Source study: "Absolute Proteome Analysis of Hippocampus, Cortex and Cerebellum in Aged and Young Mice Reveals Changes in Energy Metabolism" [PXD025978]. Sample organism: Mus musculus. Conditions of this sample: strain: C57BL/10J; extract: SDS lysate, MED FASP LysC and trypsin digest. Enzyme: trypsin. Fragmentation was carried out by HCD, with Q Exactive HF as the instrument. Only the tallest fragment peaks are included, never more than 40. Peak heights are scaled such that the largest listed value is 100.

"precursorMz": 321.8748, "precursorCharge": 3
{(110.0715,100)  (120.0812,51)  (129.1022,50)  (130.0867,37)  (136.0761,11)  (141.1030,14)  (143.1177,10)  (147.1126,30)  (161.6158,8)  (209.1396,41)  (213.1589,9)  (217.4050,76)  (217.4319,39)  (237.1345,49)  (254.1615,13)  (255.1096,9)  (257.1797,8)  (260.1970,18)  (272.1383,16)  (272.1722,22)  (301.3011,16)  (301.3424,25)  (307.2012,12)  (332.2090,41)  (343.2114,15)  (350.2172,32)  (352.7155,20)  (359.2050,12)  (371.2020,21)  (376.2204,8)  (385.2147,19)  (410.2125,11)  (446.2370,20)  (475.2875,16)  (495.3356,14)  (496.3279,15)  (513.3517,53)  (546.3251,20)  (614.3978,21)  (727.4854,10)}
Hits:
1. HVLTPRIK (prob. 99%)
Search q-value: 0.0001; Measured neutral mass: 962.603 Da; Order taken from the database: H1-V2, P5-R6
Fragment assignments:
147.11,y1
260.20,y2
513.35,y4
257.18,y4++
614.40,y5
727.49,y6
237.13,b2
350.22,b3
352.72,b6++
129.10,y1-H2O
130.09,y1-NH3
496.33,y4-NH3
332.21,b3-H2O
209.14,a2
213.16,int. VL
254.16,int. PR
110.07,immonium H